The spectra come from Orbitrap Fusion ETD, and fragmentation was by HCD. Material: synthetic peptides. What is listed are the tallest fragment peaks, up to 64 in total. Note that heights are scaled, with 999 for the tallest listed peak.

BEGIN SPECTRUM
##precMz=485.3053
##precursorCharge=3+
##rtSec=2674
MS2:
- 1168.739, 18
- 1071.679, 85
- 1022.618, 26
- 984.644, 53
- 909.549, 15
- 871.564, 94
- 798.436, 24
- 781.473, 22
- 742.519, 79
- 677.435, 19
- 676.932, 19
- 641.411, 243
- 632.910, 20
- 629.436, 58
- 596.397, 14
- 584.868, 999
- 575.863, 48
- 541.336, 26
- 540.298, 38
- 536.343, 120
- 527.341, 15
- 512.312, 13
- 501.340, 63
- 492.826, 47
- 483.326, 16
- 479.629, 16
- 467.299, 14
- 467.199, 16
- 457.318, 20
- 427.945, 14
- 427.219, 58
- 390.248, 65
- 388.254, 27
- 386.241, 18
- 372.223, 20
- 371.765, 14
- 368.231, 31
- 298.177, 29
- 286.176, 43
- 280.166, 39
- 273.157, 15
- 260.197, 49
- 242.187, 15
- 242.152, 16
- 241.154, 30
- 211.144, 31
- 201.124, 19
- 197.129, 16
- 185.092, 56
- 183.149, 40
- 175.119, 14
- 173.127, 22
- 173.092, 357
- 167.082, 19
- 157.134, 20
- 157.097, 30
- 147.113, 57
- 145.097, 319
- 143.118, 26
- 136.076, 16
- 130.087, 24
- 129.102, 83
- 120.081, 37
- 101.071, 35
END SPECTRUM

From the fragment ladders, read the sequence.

The 3+ precursor at m/z 485.3053 corresponds to a neutral mass of 1452.894 Da.

Reading the y ions from the C-terminus, with water plus a proton (19.018) as the start:
y1 147.113: +128.095 = K
y2 260.197: +113.084 = L/I
y3 388.254: +128.057 = Q
y4 501.340: +113.086 = L/I
y5 629.436: +128.096 = K
y6 742.519: +113.083 = L/I
y7 871.564: +129.045 = E
y8 984.644: +113.080 = L/I
y9 1071.679: +87.035 = S
y10 1168.739: +97.060 = P
From the last y ion to the intact peptide (MH+): 285.16 = a gap that may be E + R, or V + W (this step gives no order)

b series read N-terminus first; origin at a proton (1.007):
b2 173.092: +172.085 = a gap that may be A + T (this step gives no order)
b3 286.176: +113.084 = L/I

Reading, N- to C-terminus: [172.085]LPSLELKLQLK (unresolved stretches are given as masses). Read L as L or I.

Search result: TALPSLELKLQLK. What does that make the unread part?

172.085 Da is TA, whose residues add up to 172.085.
The whole peptide comes to 1452.892 Da, against 1452.894 measured.

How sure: 0.99
Identified fragments: 101.071: Q immonium | 129.102: y1-H2O | 130.087: y1-NH3 | 145.097: a2 | 147.113: y1 | 157.097: internal PS-CO | 167.082: internal PS-H2O | 173.092: b2 | 173.127: internal SL-CO | 183.149: internal LP-CO | 185.092: internal PS | 201.124: internal SL | 211.144: internal LP | 242.152: internal LQ | 242.187: y2-H2O | 260.197: y2 | 280.166: internal LPS-H2O | 286.176: b3 | 298.177: internal LPS | 371.765: y6++ | 388.254: y3 | 390.248: y10+++ | 427.219: internal PSLE | 427.945: y11+++ | 479.629: p-NH3+++ | 483.326: y4-H2O | 492.826: y8++ | 501.340: y4 | 527.341: y9-H2O++ | 536.343: y9++ | 540.298: internal PSLEL | 575.863: y10-H2O++ | 584.868: y10++ | 629.436: y5 | 641.411: y11++ | 676.932: y12++ | 677.435: y12++ isotope | 742.519: y6 | 871.564: y7 | 984.644: y8 | 1071.679: y9 | 1168.739: y10